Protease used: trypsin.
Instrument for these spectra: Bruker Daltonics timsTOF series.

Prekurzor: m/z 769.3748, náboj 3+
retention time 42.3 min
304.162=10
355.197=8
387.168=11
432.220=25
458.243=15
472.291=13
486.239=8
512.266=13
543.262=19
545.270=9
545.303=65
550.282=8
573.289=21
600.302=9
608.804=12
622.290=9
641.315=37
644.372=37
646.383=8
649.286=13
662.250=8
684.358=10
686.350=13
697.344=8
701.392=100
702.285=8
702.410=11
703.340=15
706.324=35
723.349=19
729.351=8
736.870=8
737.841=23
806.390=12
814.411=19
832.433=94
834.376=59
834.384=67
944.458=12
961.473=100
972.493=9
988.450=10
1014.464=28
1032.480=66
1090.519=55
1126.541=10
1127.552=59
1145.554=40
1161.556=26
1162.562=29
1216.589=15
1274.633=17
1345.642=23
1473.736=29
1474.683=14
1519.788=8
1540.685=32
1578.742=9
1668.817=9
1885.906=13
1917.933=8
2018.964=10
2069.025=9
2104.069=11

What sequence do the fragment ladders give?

The 3+ precursor at m/z 769.3748 corresponds to a neutral mass of 2305.103 Da.

From a start of water plus a proton (19.018), the y ions read from the C-terminal end:
y2 304.162: +285.144 = a gap that fits E + R, or V + W (order open)
y3 432.220: +128.058 = Q
y4 545.303: +113.083 = L/I
y5 644.372: +99.069 = V
y6 701.392: +57.020 = G
y7 832.433: +131.041 = M
y8 961.473: +129.040 = E
y9 1090.519: +129.046 = E
y10 1161.556: +71.037 = A
y11 1274.633: +113.077 = L/I
Last y ion to MH+: 1031.48 = a gap, not read here

Start at 1.007 (a proton) and follow the b series from the N-terminus:
b ion 387.168: +386.161 = a gap, not read here
b ion 486.239: +99.071 = V
b ion 543.262: +57.023 = G
b ion 706.324: +163.062 = Y
b ion 834.384: +128.060 = Q
b ion 1032.480: +198.096 = a gap that fits P + T (order open)
b ion 1145.554: +113.074 = L/I
b ion 1216.589: +71.035 = A
b ion 1345.642: +129.053 = E
b ion 1474.683: +129.041 = E

Together the steps give [386.161 Da]VGYQ[198.096 Da]LAEEMGVLQ[285.144 Da], with each open stretch written as its mass. L stands for leucine or isoleucine, which have the same mass.

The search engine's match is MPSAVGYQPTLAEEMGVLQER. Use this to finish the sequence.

The gap of 386.161 is MPSA, calculated 386.162.
The gap of 198.096 is PT, calculated 198.100.
The gap of 285.144 is ER, calculated 285.144.
Peptide mass: 2305.108 Da (calculated).

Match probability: 95%
Peak identities: y2 = 304.162; y3 = 432.220; y4 = 545.303; y5 = 644.372; y6 = 701.392; y7 = 832.433; y8 = 961.473; y9 = 1090.519; y10 = 1161.556; y11 = 1274.633; y13++ = 736.870; b4 = 387.168; b5 = 486.239; b6 = 543.262; b7 = 706.324; b8 = 834.384; b10 = 1032.480; b11 = 1145.554; b12 = 1216.589; b13 = 1345.642; b14 = 1474.683; y6-NH3 = 684.358; y7-H2O = 814.411; y8-NH3 = 944.458; b10-H2O = 1014.464; b11-H2O = 1127.552; a5 = 458.243; a8 = 806.390; int(PSAV) = 355.197; int(PTLAEE) = 641.315; y10 M+1 = 1162.562